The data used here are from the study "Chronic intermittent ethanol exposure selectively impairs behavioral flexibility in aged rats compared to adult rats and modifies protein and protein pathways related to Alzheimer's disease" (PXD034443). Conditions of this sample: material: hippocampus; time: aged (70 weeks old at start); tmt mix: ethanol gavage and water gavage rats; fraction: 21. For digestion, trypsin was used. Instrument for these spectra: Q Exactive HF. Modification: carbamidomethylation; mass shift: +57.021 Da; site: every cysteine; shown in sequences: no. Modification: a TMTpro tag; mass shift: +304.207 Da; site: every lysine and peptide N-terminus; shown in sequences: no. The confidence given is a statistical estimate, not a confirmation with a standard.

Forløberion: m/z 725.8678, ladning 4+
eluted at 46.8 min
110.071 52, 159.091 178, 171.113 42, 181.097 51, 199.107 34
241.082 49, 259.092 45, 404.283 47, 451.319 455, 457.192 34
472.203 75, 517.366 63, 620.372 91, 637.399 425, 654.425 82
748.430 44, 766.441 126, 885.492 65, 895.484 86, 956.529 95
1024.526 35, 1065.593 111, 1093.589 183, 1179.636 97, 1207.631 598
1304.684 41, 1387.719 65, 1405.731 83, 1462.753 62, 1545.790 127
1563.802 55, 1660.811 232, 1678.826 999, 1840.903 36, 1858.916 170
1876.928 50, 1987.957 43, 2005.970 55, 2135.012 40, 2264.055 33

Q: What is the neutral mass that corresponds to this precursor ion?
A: Taking the proton mass 1.00728 off the m/z and then multiplying by 4 gives 2899.442 Da.

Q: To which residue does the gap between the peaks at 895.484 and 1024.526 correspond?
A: That is a gap of 129.042, so it matches glutamate (E) (residue mass 129.043).

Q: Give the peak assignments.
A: {"451.319": "y1 +K", "637.399": "y2 +W", "766.441": "y3 +E", "895.484": "y4 +E", "1024.526": "y5 +E", "404.283": "b1 +V", "517.366": "b2 +L", "654.425": "b3 +H", "885.492": "b5 +AC", "956.529": "b6 +A", "1093.589": "b7 +H", "1207.631": "b8 +N", "1304.684": "b9 +P", "1405.731": "b10 +T", "1462.753": "b11 +G", "1563.802": "b12 +T", "1678.826": "b13 +D", "1876.928": "b15 +PT", "2005.970": "b16 +E", "2135.012": "b17 +E", "2264.055": "b18 +E", "620.372": "y2-NH3", "748.430": "y3-H2O", "1387.719": "b10-H2O", "1545.790": "b12-H2O", "1660.811": "b13-H2O", "1858.916": "b15-H2O", "1987.957": "b16-H2O", "1065.593": "a7", "1179.636": "a8", "171.113": "int. PT-CO", "181.097": "int. PT-H2O", "199.107": "int. PT", "241.082": "int. EE-H2O", "259.092": "int. EE", "457.192": "int. PTEE", "472.203": "int. PTGTD", "110.071": "immonium H", "159.091": "immonium W"}

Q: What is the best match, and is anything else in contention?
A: VLHACAHNPTGTDPTEEEWK [99%]

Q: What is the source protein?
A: Aspartate aminotransferase, cytoplasmic (Got1, P13221), residues 188 to 207.

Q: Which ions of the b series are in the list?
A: b1, b2, b3, b5, b6, b7, b8, b9, b10, b11, b12, b13, b15, b16, b17 and b18.

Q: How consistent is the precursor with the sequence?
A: The error is 0.0 ppm relative to the theoretical m/z of 725.8678.

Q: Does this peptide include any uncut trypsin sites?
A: Zero.